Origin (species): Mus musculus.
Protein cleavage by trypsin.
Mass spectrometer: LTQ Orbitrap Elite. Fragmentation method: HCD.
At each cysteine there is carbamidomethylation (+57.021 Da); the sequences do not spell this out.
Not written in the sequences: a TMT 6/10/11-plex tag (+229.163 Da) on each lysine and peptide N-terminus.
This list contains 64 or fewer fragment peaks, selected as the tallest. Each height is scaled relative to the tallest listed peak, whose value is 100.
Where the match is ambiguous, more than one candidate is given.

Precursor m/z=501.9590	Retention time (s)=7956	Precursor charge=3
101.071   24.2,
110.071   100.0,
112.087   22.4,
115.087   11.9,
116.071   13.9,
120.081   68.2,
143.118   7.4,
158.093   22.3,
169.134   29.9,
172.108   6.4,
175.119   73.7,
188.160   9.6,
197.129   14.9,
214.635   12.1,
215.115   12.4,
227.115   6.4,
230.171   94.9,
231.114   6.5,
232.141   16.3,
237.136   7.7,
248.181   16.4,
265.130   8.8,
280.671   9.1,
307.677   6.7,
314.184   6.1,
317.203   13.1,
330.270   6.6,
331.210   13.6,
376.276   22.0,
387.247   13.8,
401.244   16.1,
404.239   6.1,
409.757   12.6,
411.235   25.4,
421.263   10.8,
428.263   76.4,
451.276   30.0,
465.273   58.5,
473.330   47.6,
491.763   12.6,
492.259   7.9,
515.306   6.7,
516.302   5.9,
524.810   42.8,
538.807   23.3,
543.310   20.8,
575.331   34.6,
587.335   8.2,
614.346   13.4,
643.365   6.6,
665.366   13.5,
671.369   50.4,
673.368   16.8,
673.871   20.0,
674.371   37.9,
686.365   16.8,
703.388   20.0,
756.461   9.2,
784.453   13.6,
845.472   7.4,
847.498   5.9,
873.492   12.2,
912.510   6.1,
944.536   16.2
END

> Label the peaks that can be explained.
- 175.119: y1
- 232.141: y2
- 331.210: y3
- 428.263: y4
- 214.635: y4²⁺
- 575.331: y5
- 703.388: y6
- 873.492: y8
- 944.536: y9
- 317.203: b1
- 404.239: b2
- 280.671: b3²⁺
- 401.244: b6²⁺
- 465.273: b7²⁺
- 538.807: b8²⁺
- 587.335: b9²⁺
- 158.093: y1-NH3
- 215.115: y2-NH3
- 314.184: y3-NH3
- 411.235: y4-NH3
- 686.365: y6-NH3
- 543.310: b3-NH3
- 614.346: b4-NH3
- 307.677: b4-NH3²⁺
- 671.369: b5-NH3
- 784.453: b6-NH3
- 912.510: b7-NH3
- 169.134: internal PV-CO
- 197.129: internal PV
- 101.071: imm Q
- 112.087: imm R-NH3
- 120.081: imm F
- 230.171: intact tag

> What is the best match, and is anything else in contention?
{"SSRAGLQFPVGR": "99%"}

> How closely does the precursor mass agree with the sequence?
The error is +2.1 ppm, given a calculated m/z of 501.9580.

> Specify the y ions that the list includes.
y1, y2, y3, y4, y5, y6, y8 and y9.

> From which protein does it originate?
Histone H2A type 1-B (H2ac4, C0HKE1), residues 19 to 30 (shared; other genes: 10).